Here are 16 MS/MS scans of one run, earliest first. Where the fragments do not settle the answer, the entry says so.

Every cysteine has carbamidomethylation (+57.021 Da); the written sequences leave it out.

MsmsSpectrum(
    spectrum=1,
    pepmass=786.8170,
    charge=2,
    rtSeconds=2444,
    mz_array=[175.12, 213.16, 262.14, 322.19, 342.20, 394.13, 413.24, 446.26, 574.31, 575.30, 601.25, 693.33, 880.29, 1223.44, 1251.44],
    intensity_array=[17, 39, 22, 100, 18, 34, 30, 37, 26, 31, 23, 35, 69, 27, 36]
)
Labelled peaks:
175.12  y1 +R
322.19  y2 +F
693.33  y5 +QNE
394.13  b4
880.29  b9
1251.44  b12 +QNE
1223.44  a12
Suggested sequence: ANADQGEGDQNEFR + a sodium ion in place of a proton (+21.982 Da) (site open)
Chance of being right: 40%
Other candidates: none in contention

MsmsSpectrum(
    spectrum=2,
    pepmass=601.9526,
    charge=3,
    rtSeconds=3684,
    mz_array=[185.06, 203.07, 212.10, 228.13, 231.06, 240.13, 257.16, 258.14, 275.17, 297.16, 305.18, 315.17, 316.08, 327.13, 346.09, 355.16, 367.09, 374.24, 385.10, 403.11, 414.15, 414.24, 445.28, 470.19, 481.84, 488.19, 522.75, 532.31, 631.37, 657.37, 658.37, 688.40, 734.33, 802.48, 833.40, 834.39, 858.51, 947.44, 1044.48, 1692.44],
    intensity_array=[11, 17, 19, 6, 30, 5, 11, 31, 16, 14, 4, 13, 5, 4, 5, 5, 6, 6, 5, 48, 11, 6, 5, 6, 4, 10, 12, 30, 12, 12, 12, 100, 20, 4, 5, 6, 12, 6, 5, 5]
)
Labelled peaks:
305.18  y3 +SAK
734.33  y7
833.40  y8 +V
947.44  y9 +N
1044.48  y10 +P
522.75  y10^2
327.13  b3-H2O
Suggested sequence: QSEIETAPNVGNEESAK at M+1
Chance of being right: 90%
Other candidates: none in contention
Modified residues: none
Chemical formula: C73H119N21O32
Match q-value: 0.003

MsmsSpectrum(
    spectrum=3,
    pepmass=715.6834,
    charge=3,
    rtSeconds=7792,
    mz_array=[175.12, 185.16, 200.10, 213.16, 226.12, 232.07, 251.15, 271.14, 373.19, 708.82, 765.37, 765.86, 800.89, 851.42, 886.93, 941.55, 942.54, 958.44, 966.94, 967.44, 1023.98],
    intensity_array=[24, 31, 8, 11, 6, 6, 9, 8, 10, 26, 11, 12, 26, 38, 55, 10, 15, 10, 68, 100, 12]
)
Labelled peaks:
175.12  y1 +R
708.82  y13^2
765.37  y14^2 +I
800.89  y15^2 +A
851.42  y16^2 +T
886.93  y17^2 +A
966.94  y18^2 +C
213.16  b2 +VL
373.19  b3 +C
958.44  y18-NH3^2
185.16  a2
200.10  int AQ
232.07  int CA
271.14  int AAQ
967.44  y18^2 isotope
Suggested sequence: VLCATAIGESVSAAQQQAYR with a sodium ion in place of a proton (+21.982 Da) (unlocalised)
Chance of being right: 40%
Other candidates: none in contention

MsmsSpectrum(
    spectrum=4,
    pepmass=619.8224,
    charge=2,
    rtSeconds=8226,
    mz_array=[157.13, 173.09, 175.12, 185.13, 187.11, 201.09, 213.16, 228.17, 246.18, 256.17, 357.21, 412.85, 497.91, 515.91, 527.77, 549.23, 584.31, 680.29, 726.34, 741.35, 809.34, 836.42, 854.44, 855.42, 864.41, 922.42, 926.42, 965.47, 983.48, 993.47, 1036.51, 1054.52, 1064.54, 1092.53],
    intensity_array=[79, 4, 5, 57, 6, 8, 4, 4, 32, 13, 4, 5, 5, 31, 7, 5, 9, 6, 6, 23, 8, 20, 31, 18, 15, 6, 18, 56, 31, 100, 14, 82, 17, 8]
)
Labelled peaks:
246.18  y2 +VK
741.35  y6
854.44  y7 +L
983.48  y8 +E
1054.52  y9 +A
527.77  y9^2
584.31  y10^2 +L
185.13  b2 +AL
256.17  b3 +A
993.47  b9
1092.53  b10 +V
836.42  y7-H2O
965.47  y8-H2O
1036.51  y9-H2O
157.13  a2
228.17  a3
1064.54  a10
173.09  int AE-CO
201.09  int AE
Suggested sequence: ALAELTGWEVK with a sodium ion in place of a proton (+21.982 Da) (unlocalised)
Chance of being right: 90%
Other candidates: none in contention

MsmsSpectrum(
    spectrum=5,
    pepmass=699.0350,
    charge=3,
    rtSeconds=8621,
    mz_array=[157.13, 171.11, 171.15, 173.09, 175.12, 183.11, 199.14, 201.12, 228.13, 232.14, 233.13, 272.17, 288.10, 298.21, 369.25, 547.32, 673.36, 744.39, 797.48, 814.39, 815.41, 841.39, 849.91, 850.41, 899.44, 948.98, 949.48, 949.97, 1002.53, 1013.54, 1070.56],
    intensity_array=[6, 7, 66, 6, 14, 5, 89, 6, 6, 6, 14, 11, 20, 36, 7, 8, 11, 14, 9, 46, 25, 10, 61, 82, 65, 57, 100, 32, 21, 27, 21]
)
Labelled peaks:
175.12  y1 +R
232.14  y2 +G
547.32  y5 +TTL
1002.53  y10
814.39  y16^2
849.91  y17^2 +A
899.44  y18^2 +V
948.98  y19^2 +V
199.14  b2 +VV
298.21  b3 +V
841.39  y17-NH3^2
171.15  a2
171.11  int VA
228.13  int NI
369.25  int VVVA
850.41  y17^2 isotope
949.48  y19^2 isotope
Suggested sequence: VVVVAGFQGVDGNGNITTLGR with a sodium ion in place of a proton (+21.982 Da) (unlocalised)
Chance of being right: 40%
Other candidates: none in contention

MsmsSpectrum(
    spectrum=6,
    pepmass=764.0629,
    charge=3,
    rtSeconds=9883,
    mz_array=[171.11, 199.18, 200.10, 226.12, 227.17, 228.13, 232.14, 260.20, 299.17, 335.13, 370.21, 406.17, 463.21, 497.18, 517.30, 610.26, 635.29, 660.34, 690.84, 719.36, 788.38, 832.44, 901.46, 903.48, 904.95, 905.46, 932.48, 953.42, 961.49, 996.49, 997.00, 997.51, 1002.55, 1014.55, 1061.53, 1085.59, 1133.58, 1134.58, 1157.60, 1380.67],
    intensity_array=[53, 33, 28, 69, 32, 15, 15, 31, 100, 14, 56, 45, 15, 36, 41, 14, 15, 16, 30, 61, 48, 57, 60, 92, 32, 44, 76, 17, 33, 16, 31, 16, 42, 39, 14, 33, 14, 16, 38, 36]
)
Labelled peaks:
260.20  y2 +LK
517.30  y4 +EQ
719.36  y6 +SD
832.44  y7 +L
903.48  y8 +A
1002.55  y9 +V
1133.58  y10 +M
171.11  b2 +AV
299.17  b3 +Q
370.21  b4 +A
932.48  b9
1157.60  b11 +PQ
200.10  int QA
226.12  int PQ
228.13  int VQ
1134.58  y10 isotope
Suggested sequence: AVQAINALEPQMVALSDEQLK + a sodium ion in place of a proton (+21.982 Da) (site open)
Chance of being right: 90%
Other candidates: none in contention

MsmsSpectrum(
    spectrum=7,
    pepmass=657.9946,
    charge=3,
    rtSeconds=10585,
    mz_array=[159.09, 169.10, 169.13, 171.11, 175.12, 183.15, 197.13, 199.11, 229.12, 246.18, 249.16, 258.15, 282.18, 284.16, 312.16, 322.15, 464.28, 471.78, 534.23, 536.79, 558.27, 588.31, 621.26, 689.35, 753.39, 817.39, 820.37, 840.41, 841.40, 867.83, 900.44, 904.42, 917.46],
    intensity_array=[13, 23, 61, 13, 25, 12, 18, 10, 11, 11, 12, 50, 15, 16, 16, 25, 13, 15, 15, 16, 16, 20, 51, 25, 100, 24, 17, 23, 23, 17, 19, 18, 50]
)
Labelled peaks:
175.12  y1 +R
322.15  y2 +M[+15.9949]
534.23  y4 +PD
621.26  y5 +S
817.39  y7 +PV
904.42  y8 +S
258.15  y2-CH4SO
753.39  y7-CH4SO
840.41  y8-CH4SO
282.18  int PAL
284.16  int SPV
Suggested sequence: QSFFYPALLSPVSPDM[+15.9949]R at M+1
Chance of being right: 90%
Other candidates: none in contention
Modified residues: oxidation on M16
Chemical formula: C91H135N21O26S
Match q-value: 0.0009

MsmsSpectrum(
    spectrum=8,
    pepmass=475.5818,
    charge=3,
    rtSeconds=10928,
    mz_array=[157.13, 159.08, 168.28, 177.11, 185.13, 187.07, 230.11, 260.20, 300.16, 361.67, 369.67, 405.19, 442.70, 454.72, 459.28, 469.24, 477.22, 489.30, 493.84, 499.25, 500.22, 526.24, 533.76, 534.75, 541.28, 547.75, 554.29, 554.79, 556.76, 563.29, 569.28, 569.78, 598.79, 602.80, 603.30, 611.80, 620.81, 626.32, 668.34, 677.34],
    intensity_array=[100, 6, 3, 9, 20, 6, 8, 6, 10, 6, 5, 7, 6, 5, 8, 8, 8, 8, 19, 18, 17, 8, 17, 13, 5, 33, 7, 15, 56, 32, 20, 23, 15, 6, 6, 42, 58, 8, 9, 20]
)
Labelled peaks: none made
Suggested sequence: unassigned

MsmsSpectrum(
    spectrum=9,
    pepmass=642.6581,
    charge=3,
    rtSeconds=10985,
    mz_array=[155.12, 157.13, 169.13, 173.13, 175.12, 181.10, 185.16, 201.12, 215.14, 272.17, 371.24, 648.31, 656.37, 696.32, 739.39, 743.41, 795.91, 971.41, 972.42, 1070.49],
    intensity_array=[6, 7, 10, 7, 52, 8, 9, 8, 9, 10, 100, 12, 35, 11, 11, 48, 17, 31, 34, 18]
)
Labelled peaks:
175.12  y1 +R
371.24  y3 +PV
656.37  y6 +GLD
743.41  y7 +S
795.91  y15^2
971.41  b9
1070.49  b10 +V
173.13  int LS-CO
201.12  int LS
972.42  b9 isotope
Suggested sequence: ATYNADAIEVLSGLDPVR plus a sodium ion in place of a proton (+21.982 Da), site not determined
Chance of being right: 40%
Other candidates: none in contention

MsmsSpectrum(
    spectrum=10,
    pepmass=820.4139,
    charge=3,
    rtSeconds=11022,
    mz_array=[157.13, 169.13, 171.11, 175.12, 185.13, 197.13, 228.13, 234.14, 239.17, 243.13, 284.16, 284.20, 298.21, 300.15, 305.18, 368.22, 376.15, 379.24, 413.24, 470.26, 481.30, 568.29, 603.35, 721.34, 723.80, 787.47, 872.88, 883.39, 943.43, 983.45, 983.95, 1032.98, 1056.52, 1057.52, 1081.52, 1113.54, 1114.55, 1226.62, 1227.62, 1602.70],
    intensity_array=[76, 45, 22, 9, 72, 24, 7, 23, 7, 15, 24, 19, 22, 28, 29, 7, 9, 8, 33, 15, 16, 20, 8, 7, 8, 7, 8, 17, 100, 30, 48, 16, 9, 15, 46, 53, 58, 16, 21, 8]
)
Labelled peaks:
234.14  y2 +SK
305.18  y3 +A
603.35  y6 +NAI
787.47  y8 +AI
1602.70  y15
883.39  y16^2 +Y
983.45  y18^2 +SL
1032.98  y19^2 +V
1081.52  y20^2 +P
185.13  b2 +AI
298.21  b3 +I
157.13  a2
284.16  int PVS
300.15  int DAI
983.95  y18^2 isotope
Suggested sequence: AIIPVSLYGQCADFDAINAIASK + a sodium ion in place of a proton (+21.982 Da) (site open)
Chance of being right: 40%
Other candidates: none in contention

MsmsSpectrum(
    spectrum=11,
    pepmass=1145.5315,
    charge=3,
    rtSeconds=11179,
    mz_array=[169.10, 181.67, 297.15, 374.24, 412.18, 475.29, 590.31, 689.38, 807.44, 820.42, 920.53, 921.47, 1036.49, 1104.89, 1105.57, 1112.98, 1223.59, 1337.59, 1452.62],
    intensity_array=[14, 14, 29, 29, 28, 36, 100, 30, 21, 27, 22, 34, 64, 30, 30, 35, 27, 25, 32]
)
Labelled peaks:
374.24  y3 +NIK
475.29  y4 +T
590.31  y5 +D
689.38  y6 +V
820.42  y7 +M
921.47  y8 +T
1036.49  y9 +D
1337.59  y11 +DW
1452.62  y12 +D
807.44  b9-NH3
920.53  b10-NH3
169.10  int PA
297.15  int PAQ
412.18  int DPAQ
Suggested sequence: GLINNAGLALGTDPAQSCDLDDWDTMVDTNIK at M+1
Chance of being right: 35%
Other candidates: GLINNAGLALGTDPAQ[+0.9840]SCDLDDWDTMVDTNIK, 20%; GLIN[+0.9840]NAGLALGTDPAQSCDLDDWDTMVDTNIK, 15%; GLINN[+0.9840]AGLALGTDPAQSCDLDDWDTMVDTNIK, 15%
The 1 Da shift has two readings: isotope or deamidation.

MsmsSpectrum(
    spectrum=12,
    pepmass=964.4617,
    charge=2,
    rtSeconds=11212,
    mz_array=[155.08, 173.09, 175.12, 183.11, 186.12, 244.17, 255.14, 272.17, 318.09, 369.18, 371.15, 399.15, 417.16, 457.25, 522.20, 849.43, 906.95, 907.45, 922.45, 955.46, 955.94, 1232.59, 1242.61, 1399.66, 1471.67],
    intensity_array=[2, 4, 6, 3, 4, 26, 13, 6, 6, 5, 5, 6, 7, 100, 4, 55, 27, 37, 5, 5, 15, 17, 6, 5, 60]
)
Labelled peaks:
175.12  y1 +R
272.17  y2 +P
457.25  y4 +GQ
849.43  y15^2
906.95  y16^2 +D
318.09  b3 +DDS
417.16  b4 +V
1471.67  b13
255.14  y2-NH3
1232.59  y11-NH3
399.15  b4-H2O
955.46  precursor-H2O^2
955.94  precursor-NH3^2
907.45  y16^2 isotope
Suggested sequence: DDSVYVPLANLFDGQPR plus a sodium ion in place of a proton (+21.982 Da), site not determined
Chance of being right: 40%
Other candidates: none in contention

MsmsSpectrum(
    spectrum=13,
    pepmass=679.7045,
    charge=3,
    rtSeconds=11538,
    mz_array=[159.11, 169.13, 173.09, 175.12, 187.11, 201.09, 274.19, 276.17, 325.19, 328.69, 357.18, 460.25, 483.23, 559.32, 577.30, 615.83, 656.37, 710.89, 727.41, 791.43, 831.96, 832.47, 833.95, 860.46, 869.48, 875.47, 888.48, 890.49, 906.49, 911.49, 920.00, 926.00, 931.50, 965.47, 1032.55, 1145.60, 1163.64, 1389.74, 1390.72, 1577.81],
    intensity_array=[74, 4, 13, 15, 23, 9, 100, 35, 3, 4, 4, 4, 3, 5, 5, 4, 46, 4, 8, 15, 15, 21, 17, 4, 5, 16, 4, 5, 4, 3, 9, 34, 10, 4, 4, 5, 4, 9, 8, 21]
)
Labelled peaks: none made
Suggested sequence: no peptide assigned

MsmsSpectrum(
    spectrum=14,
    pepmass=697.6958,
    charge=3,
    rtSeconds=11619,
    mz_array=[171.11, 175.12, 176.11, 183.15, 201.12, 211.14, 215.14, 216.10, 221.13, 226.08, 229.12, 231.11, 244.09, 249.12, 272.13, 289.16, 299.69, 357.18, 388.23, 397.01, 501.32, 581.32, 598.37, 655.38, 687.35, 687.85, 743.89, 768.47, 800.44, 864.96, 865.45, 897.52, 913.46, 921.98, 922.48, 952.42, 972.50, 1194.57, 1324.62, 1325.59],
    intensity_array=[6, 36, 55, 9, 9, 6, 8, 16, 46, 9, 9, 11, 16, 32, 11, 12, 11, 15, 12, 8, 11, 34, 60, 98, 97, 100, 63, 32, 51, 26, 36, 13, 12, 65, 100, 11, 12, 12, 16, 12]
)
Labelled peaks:
175.12  y1 +R
289.16  y2 +N
388.23  y3 +V
501.32  y4 +L
598.37  y5 +P
299.69  y5^2
655.38  y6 +G
768.47  y7 +L
897.52  y8 +E
581.32  y10^2 +LE[+21.9819]
687.35  y12^2 +PD
743.89  y13^2 +I
800.44  y14^2 +L
864.96  y15^2 +E
921.98  y16^2 +N
972.50  y17^2 +T
249.12  b2 +FT
1194.57  b10
272.13  y2-NH3
913.46  y16-NH3^2
231.11  b2-H2O
221.13  a2
171.11  int LG
183.15  int IP-CO
201.12  int DL-CO
211.14  int IP
216.10  int TN
226.08  int NE-H2O
229.12  int DL
244.09  int NE
357.18  int NEL
687.85  y12^2 isotope
865.45  y15^2 isotope
922.48  y16^2 isotope
Suggested sequence: FTNELIPDLEELGPLVNR with a sodium ion in place of a proton (+21.982 Da) (unlocalised)
Chance of being right: 90%
Other candidates: none in contention

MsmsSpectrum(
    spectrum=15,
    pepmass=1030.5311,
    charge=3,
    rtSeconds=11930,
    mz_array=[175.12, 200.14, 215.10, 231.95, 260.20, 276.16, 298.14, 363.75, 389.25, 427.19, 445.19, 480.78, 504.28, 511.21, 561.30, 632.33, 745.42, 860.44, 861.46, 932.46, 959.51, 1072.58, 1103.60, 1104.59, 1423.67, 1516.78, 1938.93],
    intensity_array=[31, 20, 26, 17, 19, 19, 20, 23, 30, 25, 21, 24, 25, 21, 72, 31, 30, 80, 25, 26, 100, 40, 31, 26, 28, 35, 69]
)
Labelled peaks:
175.12  y1 +R
276.16  y2 +T
389.25  y3 +L
504.28  y4 +D
561.30  y5 +G
632.33  y6 +A
745.42  y7 +L
860.44  y8 +D
959.51  y9 +V
1072.58  y10 +L
1516.78  y14
215.10  b2 +DV
445.19  b4 +TE
298.14  b3-H2O
427.19  b4-H2O
Suggested sequence: DVTELTVQQTVESAATSQQLVDLAGDLTR at M+1
Chance of being right: 90%
Other candidates: none in contention
Modified residues: none
Chemical formula: C129H218N36O51
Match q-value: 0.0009

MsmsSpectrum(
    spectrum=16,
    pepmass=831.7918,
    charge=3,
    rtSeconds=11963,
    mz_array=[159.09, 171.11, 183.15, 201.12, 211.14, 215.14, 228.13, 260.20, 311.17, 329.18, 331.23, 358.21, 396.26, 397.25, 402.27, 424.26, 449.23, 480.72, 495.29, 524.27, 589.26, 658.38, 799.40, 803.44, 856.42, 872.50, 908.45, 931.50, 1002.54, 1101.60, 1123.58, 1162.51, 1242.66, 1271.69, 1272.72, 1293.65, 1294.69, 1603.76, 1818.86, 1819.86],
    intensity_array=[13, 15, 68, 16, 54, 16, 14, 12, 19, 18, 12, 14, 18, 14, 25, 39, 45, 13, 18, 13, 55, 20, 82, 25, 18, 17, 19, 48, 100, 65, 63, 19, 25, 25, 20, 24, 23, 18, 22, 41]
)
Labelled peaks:
260.20  y2 +IK
331.23  y3 +A
402.27  y4 +A
803.44  y7 +NTW
931.50  y8 +Q
1002.54  y9 +A
1101.60  y10 +V
1271.69  y12 +AV
211.14  b2 +PI
524.27  b5 +PSE
799.40  b7 +FQ
1123.58  b11
183.15  a2
171.11  int LG
228.13  int LGG
424.26  int PLGGV
495.29  int PLGGVA
589.26  int PSEFQ
159.09  immonium W
Suggested sequence: PIPSEFQPLGGVAVVAQNTWAAIK
Chance of being right: 99%
Other candidates: none in contention
Modified residues: none
Chemical formula: C116H181N29O32
Precursor error: +4.3 ppm
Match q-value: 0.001

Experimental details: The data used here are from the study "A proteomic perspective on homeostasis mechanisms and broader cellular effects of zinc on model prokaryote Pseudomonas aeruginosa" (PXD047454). organism=Pseudomonas aeruginosa PAO1. Sample details: material: cells; medium: M9 minimal medium; time: 16 h (mid-log phase). Enzyme used for proteolysis: trypsin. Note that the instrument was Q Exactive.